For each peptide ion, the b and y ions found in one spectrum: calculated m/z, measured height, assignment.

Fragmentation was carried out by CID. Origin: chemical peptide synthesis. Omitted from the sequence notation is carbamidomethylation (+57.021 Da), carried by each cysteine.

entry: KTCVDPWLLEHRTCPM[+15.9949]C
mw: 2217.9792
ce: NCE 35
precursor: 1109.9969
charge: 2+
mz: [1615.718, 604.276, 977.375, 1020.976, 1045.949, 1242.619, 808.363, 1219.502, 995.426, 1000.492, 898.932, 1332.586, 840.316, 1379.678, 887.408, 423.137, 1730.745, 915.410, 1535.779, 947.459, 865.876, 1113.576, 1796.857, 489.249, 583.167, 1636.826, 768.393, 701.329, 1518.665, 1829.813, 684.215, 610.254, 390.181, 326.084, 557.292, 690.342, 1989.844]
int: [999, 744, 222, 197, 181, 156, 121, 97, 93, 91, 85, 68, 58, 53, 46, 43, 35, 34, 31, 27, 23, 22, 21, 19, 18, 17, 16, 15, 12, 10, 9, 8, 6, 4, 4, 3, 2]
label: ["y12", "b5", "y7", "b16++", "y16++", "b10", "y12++", "y9", "y15++", "b8", "b14++", "y10", "y6", "b11", "b7", "y3", "y13", "y14++", "b12", "b15++", "y13++", "b9", "b14", "b4", "y4", "b13", "b12++", "b6", "y11", "y14", "y5", "y9++", "b3", "y2", "b9++", "b11++", "y15"]

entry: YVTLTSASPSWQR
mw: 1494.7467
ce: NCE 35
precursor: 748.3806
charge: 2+
mz: [673.342, 760.374, 918.443, 831.411, 1019.490, 823.420, 617.315, 736.388, 1233.622, 578.318, 1132.575, 665.350, 364.187, 263.139, 489.257, 303.178, 477.271, 576.289, 1193.584, 1007.504, 1321.642, 510.249, 920.472, 566.791, 416.209, 1332.691]
int: [999, 988, 603, 450, 437, 267, 241, 234, 169, 137, 112, 94, 58, 57, 53, 51, 43, 42, 37, 33, 29, 27, 26, 22, 9, 3]
label: ["y5", "y6", "y8", "y7", "y9", "b8", "y11++", "b7", "y11", "b5", "y10", "b6", "b3", "b2", "y3", "y2", "b4", "y4", "b11", "b10", "b12", "y9++", "b9", "y10++", "y7++", "y12"]

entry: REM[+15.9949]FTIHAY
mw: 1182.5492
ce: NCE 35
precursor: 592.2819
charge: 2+
mz: [466.226, 501.745, 794.387, 390.177, 931.445, 681.302, 253.118, 182.081, 751.377, 580.255, 433.186, 286.151, 604.309, 341.155, 1002.483, 898.413, 1027.455, 397.697, 449.710, 252.134, 302.658, 514.231]
int: [999, 672, 465, 98, 63, 40, 31, 11, 10, 8, 6, 6, 5, 5, 3, 2, 2, 1, 1, 1, 1, 1]
label: ["b7++", "b8++", "b6", "y3", "b7", "b5", "y2", "y1", "y6", "b4", "b3", "b2", "y5", "b5++", "b8", "y7", "y8", "b6++", "y7++", "y4++", "y5++", "y8++"]